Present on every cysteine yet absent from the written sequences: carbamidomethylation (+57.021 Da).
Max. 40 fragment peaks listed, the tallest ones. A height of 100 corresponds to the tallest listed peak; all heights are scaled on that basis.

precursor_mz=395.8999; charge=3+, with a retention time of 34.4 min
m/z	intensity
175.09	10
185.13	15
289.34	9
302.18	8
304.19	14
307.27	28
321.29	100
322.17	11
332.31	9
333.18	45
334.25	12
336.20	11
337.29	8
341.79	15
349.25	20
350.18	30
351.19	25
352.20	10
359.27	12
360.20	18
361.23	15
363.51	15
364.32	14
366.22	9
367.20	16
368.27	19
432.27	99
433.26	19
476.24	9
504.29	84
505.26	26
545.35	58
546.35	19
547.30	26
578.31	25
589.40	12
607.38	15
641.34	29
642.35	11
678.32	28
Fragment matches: y1 at 175.09, y3 at 333.18, y4 at 432.27, y5 at 545.35, y6(2+) at 341.79, b4 at 504.29, b5 at 641.34, b5(2+) at 321.29, y4+i at 433.26, b4+i at 505.26, y5+i at 546.35, b5+i at 642.35
Leading candidate: RAYLHLVGTR
P(correct): 99%
Modifications: none | Chemical formula: C53H88N18O13 | Share of listed intensity explained: 54% | Cleavages seen: 5 of 9 | Source protein: 40S ribosomal protein S6 (TCDM_07959, V5B8X2) | Location: 210-219 | Taxon: Trypanosoma cruzi | Precursor neutral mass: 1184.678 Da

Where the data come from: Biological source: Trypanosoma cruzi Dm28c. The sample: strain: Dm28c; genotype: wild type. Peptides were produced with trypsin as the protease. Acquisition instrument: LTQ Orbitrap XL ETD. MS2 resolution: low (0.5 m/z tolerance).